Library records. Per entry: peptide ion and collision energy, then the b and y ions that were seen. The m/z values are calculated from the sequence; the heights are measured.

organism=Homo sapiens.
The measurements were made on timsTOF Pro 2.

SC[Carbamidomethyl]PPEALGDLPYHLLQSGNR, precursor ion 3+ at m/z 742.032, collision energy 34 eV
#1 592.812/72 [y10^2]
#2 642.255/38 [b6]
#3 674.358/37 [y6]
#4 735.378/75 [y13^2]
#5 755.339/31 [b7]
#6 891.960/65 [y16^2]
#7 989.013/100 [y18^2]

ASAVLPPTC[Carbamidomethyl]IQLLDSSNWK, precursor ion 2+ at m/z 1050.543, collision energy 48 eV
#1 329.182/92 [b4]
#2 333.192/94 [y2]
#3 442.266/43 [b5]
#4 539.319/58 [b6]
#5 621.299/81 [y5]
#6 636.372/26 [b7]
#7 736.326/100 [y6]
#8 962.494/44 [y8]
#9 1203.637/32 [y10]
#10 1561.768/9 [y13]
#11 1658.821/47 [y14]

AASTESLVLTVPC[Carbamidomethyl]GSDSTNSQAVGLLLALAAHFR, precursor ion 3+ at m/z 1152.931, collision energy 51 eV
#1 322.187/53 [y2]
#2 393.224/7 [y7^2]
#3 460.204/98 [b5]
#4 530.283/48 [y4]
#5 547.236/52 [b6]
#6 601.320/71 [y5]
#7 660.320/66 [b7]
#8 714.405/38 [y6]
#9 759.388/42 [b8]
#10 785.442/56 [y7]
#11 872.472/90 [b9]
#12 891.505/33 [y17^2]
#13 898.526/31 [y8]
#14 935.021/63 [y18^2]
#15 973.520/56 [b10]
#16 1011.610/73 [y9]
#17 1064.561/86 [y21^2]
#18 1072.589/72 [b11]
#19 1144.576/32 [y22^2]
#20 1181.715/14 [y11]
#21 1193.103/100 [y23^2]
#22 1242.637/56 [y24^2]
#23 1280.784/36 [y12]
#24 1293.161/96 [y25^2]
#25 1349.703/44 [y26^2]
#26 1399.237/36 [y27^2]

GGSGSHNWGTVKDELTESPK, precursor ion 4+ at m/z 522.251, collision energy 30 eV
#1 244.166/70 [y2]
#2 331.198/49 [y3]
#3 460.240/60 [y4]
#4 483.195/70 [b6]
#5 523.772/99 [y9^2]
#6 561.288/81 [y5]
#7 573.306/100 [y10^2]
#8 597.238/50 [b7]
#9 652.341/60 [y12^2]
#10 674.372/63 [y6]
#11 706.813/63 [b14^2]
#12 745.380/87 [y13^2]
#13 783.317/29 [b8]
#14 802.402/59 [y14^2]
#15 803.415/71 [y7]
#16 918.441/33 [y8]
#17 941.386/34 [b10]
#18 1046.536/46 [y9]
#19 1246.652/7 [y11]

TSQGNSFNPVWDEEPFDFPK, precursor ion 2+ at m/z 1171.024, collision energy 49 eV
#1 374.167/60 [b4]
#2 391.234/46 [y3]
#3 575.242/55 [b6]
#4 653.329/100 [y5]
#5 722.310/53 [b7]
#6 750.382/84 [y6]
#7 836.353/90 [b8]
#8 879.425/64 [y7]
#9 933.406/69 [b9]
#10 1008.467/49 [y8]
#11 1032.474/39 [b10]
#12 1123.494/33 [y9]
#13 1218.554/33 [b11]
#14 1309.573/50 [y10]
#15 1333.581/67 [b12]
#16 1408.642/38 [y11]
#17 1462.623/44 [b13]
#18 1505.695/43 [y12]

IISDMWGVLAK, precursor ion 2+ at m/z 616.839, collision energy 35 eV
#1 429.234/48 [b4]
#2 487.324/43 [y5]
#3 673.403/80 [y6]
#4 804.444/34 [y7]
#5 919.471/82 [y8]
#6 1006.503/100 [y9]
#7 1119.587/51 [y10]

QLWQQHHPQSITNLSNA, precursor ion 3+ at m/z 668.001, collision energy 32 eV
#1 428.229/75 [b3]
#2 528.262/33 [b8^2]
#3 635.807/90 [b10^2]
#4 692.349/97 [b11^2]
#5 742.873/54 [b12^2]
#6 799.895/97 [b13^2]
#7 856.437/72 [b14^2]
#8 899.953/67 [b15^2]
#9 956.974/70 [b16^2]
#10 958.464/100 [b7]
#11 1183.576/25 [b9]

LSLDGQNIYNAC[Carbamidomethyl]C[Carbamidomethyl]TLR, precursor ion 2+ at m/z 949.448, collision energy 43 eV
#1 288.203/19 [y2]
#2 314.207/27 [b3]
#3 389.251/31 [y3]
#4 429.234/49 [b4]
#5 486.256/27 [b5]
#6 549.281/39 [y4]
#7 614.314/43 [b6]
#8 709.312/56 [y5]
#9 728.357/74 [b7]
#10 780.349/48 [y6]
#11 841.441/100 [b8]
#12 894.392/89 [y7]
#13 1004.505/26 [b9]
#14 1057.455/98 [y8]
#15 1118.548/18 [b10]
#16 1170.539/31 [y9]
#17 1189.585/23 [b11]
#18 1284.582/19 [y10]
#19 1349.615/12 [b12]
#20 1412.641/2 [y11]
#21 1469.662/26 [y12]
#22 1509.646/6 [b13]
#23 1584.689/18 [y13]

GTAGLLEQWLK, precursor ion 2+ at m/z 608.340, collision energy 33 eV
#1 287.135/50 [b4]
#2 400.219/52 [b5]
#3 446.276/73 [y3]
#4 574.335/42 [y4]
#5 642.346/36 [b7]
#6 703.377/100 [y5]
#7 770.404/36 [b8]
#8 816.461/46 [y6]
#9 929.545/23 [y7]
#10 986.567/32 [y8]
#11 1057.604/42 [y9]
#12 1069.568/45 [b10]